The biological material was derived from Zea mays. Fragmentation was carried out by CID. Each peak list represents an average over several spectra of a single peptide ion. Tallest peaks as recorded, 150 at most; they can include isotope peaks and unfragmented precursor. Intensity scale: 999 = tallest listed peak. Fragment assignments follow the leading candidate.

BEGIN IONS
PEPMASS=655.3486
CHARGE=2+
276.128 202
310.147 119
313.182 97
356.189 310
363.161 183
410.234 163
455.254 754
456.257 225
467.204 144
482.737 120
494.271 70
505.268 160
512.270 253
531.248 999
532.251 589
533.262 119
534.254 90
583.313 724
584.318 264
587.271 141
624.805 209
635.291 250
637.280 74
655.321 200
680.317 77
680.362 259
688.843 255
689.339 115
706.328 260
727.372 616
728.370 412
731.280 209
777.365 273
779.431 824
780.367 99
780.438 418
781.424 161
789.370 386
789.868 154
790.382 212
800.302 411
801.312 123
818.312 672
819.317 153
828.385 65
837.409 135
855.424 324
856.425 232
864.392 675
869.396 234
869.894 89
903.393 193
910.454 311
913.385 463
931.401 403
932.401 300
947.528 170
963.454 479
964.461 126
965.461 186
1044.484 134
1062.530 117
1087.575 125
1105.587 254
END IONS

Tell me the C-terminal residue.
W, that is, tryptophan.

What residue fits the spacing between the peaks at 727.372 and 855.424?
Measured gap 128.052 versus residue mass 128.059: a match to glutamine (Q).

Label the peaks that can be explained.
ion	m/z
y2	276.128
y3	363.161
y5	531.248
y7	727.372
y8	855.424
b5	356.189
b6	455.254
b7	583.313
b8	680.362
b9	779.431
b11	947.528
b13	1105.587
y8-18	837.409
b13-18	1087.575
int. AAAV	313.182
b6 13C	456.257
y5 13C	532.251
y5 13C2	533.262
b7 13C	584.318
y7 13C	728.370
b9 13C	780.438
y8 13C	856.425

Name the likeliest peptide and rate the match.
1. AAAAAVQPVPASAW	near certain, 99%

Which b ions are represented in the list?
b5, b6, b7, b8, b9, b11 and b13.

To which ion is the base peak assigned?
The signal at m/z 531.248 is annotated y5: the last 5 residues (PASAW), charge 1+.

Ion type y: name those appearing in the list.
y2, y3, y5, y7 and y8.

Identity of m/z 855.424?
At m/z 855.424 the ion is y8, which denotes the last 8 residues (QPVPASAW), charge 1+.